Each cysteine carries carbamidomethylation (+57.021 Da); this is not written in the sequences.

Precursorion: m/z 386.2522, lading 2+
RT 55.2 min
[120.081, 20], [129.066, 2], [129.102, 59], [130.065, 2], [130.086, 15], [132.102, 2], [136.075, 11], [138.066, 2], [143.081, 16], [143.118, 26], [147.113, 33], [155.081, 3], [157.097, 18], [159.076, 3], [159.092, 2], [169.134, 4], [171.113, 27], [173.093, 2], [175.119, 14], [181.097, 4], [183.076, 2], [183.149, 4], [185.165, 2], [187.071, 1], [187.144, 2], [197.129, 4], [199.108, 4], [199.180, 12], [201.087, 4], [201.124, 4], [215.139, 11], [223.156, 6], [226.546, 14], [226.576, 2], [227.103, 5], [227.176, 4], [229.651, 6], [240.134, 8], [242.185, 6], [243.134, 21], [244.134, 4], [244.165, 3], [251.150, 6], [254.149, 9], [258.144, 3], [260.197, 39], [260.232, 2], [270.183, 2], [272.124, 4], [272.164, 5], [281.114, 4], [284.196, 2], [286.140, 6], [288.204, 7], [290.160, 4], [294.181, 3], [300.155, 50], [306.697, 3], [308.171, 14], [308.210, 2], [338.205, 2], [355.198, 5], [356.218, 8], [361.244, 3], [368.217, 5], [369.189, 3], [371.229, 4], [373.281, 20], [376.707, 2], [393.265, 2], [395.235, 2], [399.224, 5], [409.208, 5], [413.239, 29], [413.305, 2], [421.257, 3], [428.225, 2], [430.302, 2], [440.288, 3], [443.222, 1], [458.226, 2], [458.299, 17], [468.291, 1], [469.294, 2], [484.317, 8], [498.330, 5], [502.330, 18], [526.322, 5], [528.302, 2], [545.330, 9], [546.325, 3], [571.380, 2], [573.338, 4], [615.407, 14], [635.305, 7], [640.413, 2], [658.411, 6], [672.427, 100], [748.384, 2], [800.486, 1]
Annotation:
a2+: 129.102
y1-NH3+: 130.086
y1+: 147.113
b2+: 157.097
a3+: 242.185
y2+: 260.197
b3+: 270.183
internal-GIE: 300.155
y5++: 308.210
internal-IEI-H2O: 338.205
internal-IEI: 356.218
a4+: 371.229
y3+: 373.281
b4+: 399.224
internal-GIEI: 413.239
y4-H2O+: 484.317
y5+: 615.407
y6+: 672.427
Call: VGIEILK (99%)
Intensity explained: 47%
Bonds covered: 6 of 6
Precursor neutral mass: 770.490 Da
Order not shown by the fragments: none

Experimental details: The sample originates from Fervidobacterium pennivorans DSM 9078. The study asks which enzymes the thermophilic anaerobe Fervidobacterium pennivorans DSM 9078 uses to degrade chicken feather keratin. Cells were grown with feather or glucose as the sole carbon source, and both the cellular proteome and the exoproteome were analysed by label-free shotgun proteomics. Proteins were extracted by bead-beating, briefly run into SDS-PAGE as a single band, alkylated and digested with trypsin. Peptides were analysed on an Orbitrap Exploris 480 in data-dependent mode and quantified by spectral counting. Experimental condition: strain: DSM 9078; genome: CP003260. Proteolysis: trypsin. The measurements were made on Orbitrap Exploris 480.